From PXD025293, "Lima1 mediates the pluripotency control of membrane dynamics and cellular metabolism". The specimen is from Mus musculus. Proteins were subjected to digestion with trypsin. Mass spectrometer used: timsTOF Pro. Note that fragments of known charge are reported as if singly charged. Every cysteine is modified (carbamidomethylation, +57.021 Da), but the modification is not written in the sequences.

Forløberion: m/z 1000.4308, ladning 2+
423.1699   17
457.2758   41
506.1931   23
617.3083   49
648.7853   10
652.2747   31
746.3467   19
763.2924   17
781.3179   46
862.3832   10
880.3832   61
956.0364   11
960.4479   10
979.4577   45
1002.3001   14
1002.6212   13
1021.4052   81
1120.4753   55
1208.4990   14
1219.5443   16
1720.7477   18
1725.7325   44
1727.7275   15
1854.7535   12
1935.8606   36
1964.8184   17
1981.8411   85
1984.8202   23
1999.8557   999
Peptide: FQM(+15.99)TQEVVCDECPNVK
Conf.: 0.99
Molecular formula: C82H130N22O30S3
Theoretical neutral mass: 1998.8485 Da
Mass error: -0.7 ppm
Bonds covered: 8 of 15
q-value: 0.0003
Source protein: DnaJ homolog subfamily B member 11 (Dnajb11, Q99KV1)
Position in protein: 185-200
Species: Mus musculus
Order not fixed by the main ion series: F1-M3, T4-Q5, C9-D10, P13-K16
Assignments: y4 = 457.28, y5 = 617.31, y6 = 746.35, y8 = 1021.41, y9 = 1120.48, y10 = 1219.54, b3 = 423.17, b5 = 652.27, b6 = 781.32, b7 = 880.38, b8 = 979.46, b7-H2O = 862.38, prec = 1999.86, internal-M(+15.99)TQE = 506.19